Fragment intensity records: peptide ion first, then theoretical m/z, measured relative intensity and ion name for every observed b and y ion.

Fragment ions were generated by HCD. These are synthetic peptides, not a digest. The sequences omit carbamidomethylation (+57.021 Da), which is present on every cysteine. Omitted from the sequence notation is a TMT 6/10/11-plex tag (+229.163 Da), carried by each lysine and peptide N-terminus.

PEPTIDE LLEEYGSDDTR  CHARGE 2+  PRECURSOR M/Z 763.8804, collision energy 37
175.119	14	y1
276.167	100	y2
343.254	24	b1
391.194	12	y3
456.338	13	b2
585.381	16	b3
593.253	1	y5
650.274	3	y6
714.424	20	b4
813.337	7	y7
877.487	6	b5
934.508	5	b6
942.380	5	y8
1021.540	2	b7
1071.422	4	y9
1136.567	6	b8
1184.507	8	y10
1251.594	13	b9

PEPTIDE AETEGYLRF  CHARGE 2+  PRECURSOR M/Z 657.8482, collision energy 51
166.086	10	y1
301.207	59	b1
322.187	11	y2
430.250	99	b2
531.298	61	b3
655.356	12	y5
660.340	85	b4
717.362	100	b5
880.425	7	b6
993.509	4	b7

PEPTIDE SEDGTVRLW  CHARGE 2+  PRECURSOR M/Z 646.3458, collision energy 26
205.097	7	y1
317.202	6	b1
318.181	4	y2
446.245	13	b2
487.759	57	b7 2+
544.301	19	b8 2+
561.272	82	b3
573.351	4	y4
719.341	16	b5
731.420	100	y6
818.409	10	b6
846.447	12	y7
975.489	6	y8

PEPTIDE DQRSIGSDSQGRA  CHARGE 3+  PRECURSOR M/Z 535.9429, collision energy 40
303.178	4	y3
315.182	16	b3 2+
345.197	89	b1
358.698	4	b4 2+
431.236	4	y4
443.751	4	b6 2+
473.256	7	b2
487.267	4	b7 2+
518.268	49	y5
544.780	62	b8 2+
567.286	2	y11 2+
588.296	13	b9 2+
631.316	100	y12 2+
633.295	4	y6
652.326	9	b10 2+
680.836	13	b11 2+
720.327	9	y7
777.349	36	y8
890.433	9	y9
977.465	11	y10

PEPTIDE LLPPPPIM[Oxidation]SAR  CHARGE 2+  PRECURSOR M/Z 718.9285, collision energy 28
175.119	3	y1
343.254	36	b1
394.210	1	y7 2+
442.737	2	y8 2+
456.338	100	b2
491.263	8	y9 2+
553.391	4	b3
787.413	1	y7
884.466	6	y8
957.633	1	b7
981.519	51	y9
1094.603	8	y10

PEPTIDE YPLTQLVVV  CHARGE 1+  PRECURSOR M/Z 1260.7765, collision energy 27
393.234	35	b1
490.286	2	b2
603.370	17	b3
704.418	21	b4
832.477	36	b5
868.550	24	y8
945.561	65	b6
1044.629	100	b7
1143.698	80	b8